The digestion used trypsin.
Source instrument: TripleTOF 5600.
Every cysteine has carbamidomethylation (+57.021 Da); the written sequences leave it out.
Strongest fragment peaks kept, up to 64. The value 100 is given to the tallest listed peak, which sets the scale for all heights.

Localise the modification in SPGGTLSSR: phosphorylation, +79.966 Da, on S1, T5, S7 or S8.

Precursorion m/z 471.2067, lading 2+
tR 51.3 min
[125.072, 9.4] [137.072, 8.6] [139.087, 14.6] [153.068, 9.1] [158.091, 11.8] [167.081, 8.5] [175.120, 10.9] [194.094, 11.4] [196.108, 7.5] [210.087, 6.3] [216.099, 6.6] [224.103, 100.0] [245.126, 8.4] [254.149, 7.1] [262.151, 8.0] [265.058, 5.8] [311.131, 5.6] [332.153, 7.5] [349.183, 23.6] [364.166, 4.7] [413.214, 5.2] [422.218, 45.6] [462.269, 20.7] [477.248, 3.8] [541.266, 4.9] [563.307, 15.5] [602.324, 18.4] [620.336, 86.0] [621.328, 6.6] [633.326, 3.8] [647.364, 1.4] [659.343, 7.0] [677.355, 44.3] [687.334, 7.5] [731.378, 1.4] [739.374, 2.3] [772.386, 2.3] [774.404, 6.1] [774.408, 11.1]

S1 is the modified position, so the peptide reads S(+79.97)PGGTLSSR. Putting the modification on S1 matches y5 at 563.307, y6 at 620.336 and y7 at 677.355; putting it on T5 does not. S1 fits y3 at 349.183, y6 at 620.336 and y7 at 677.355; the alternative, S7, fails to. Take y3 at 349.183, y6 at 620.336 and y7 at 677.355: this evidence fits S1 and not S8.

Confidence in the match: 99%
Assignments:
| m/z | ion |
|---|---|
| 224.103 | b3-H3PO4 |
| 620.336 | y6 |
| 422.218 | parent-H3PO4++ |
| 677.355 | y7 |
| 349.183 | y3 |
| 462.269 | y4 |
| 602.324 | y6-H2O |
| 563.307 | y5 |
| 158.091 | y1-NH3 |
| 774.408 | y8 |
| 175.120 | y1 |
| 167.081 | b2-H3PO4 |
| 245.126 | y2-NH3 |
| 262.151 | y2 |
| 332.153 | y3-NH3 |
| 659.343 | y7-H2O |
| 216.099 | internal GGT |
| 265.058 | b2 |